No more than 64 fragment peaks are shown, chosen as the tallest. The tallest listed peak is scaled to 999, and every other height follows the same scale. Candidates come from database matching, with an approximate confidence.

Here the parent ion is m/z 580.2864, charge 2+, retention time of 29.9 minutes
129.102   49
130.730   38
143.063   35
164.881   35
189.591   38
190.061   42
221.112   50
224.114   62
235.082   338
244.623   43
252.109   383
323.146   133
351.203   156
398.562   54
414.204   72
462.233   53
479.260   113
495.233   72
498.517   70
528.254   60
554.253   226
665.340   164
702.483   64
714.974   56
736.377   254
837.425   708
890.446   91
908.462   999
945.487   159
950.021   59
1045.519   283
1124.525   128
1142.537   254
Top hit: NHATAWQGFK (99%)
PTMs: none
Elemental formula: C53H74N16O14
Calculated monoisotopic mass: 1158.5570 Da
Precursor mass error: +1.0 ppm
Bond coverage: 7 of 9
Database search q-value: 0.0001
Protein match: Formate acetyltransferase (pflB, Q99WZ7)
Protein positions: 7-16
Fragment matches: y1-H2O = 129.102; a2 = 224.114; b2-NH3 = 235.082; b2 = 252.109; b3 = 323.146; y3 = 351.203; y4-NH3 = 462.233; y4 = 479.260; b5 = 495.233; y5 = 665.340; y6 = 736.377; y7 = 837.425; y8-H2O = 890.446; y8 = 908.462; y9 = 1045.519

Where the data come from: The sample is from Staphylococcus aureus. Protease for the digest: trypsin. These spectra were measured on Q Exactive.